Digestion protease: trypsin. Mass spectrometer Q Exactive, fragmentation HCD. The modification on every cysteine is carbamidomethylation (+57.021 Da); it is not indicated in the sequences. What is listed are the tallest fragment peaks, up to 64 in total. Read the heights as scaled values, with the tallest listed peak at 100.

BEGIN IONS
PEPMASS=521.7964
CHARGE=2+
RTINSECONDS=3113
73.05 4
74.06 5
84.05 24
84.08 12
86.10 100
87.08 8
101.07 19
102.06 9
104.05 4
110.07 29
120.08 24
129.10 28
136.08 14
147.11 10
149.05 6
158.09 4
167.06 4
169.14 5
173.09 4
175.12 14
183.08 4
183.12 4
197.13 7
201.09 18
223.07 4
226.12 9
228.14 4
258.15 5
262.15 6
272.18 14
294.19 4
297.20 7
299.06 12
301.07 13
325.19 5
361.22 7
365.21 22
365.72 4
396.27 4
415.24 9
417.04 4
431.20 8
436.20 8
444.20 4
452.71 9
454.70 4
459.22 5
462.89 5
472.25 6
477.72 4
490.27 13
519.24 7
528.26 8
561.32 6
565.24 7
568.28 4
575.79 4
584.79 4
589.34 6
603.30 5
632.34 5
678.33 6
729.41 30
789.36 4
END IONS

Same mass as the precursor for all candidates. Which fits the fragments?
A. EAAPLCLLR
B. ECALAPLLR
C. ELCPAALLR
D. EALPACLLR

D: EALPACLLR. For the b and y ions, the match counts are 3 for A, 1 for B, 1 for C and 5 for D.

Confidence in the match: 98%
Matched peaks: 84.05 imm. E-18; 86.10 imm. L/I; 102.06 a1; 158.09 y1-17; 173.09 a2; 175.12 y1; 183.08 b2-18; 201.09 b2; 365.21 y6^2+; 561.32 y4; 729.41 y6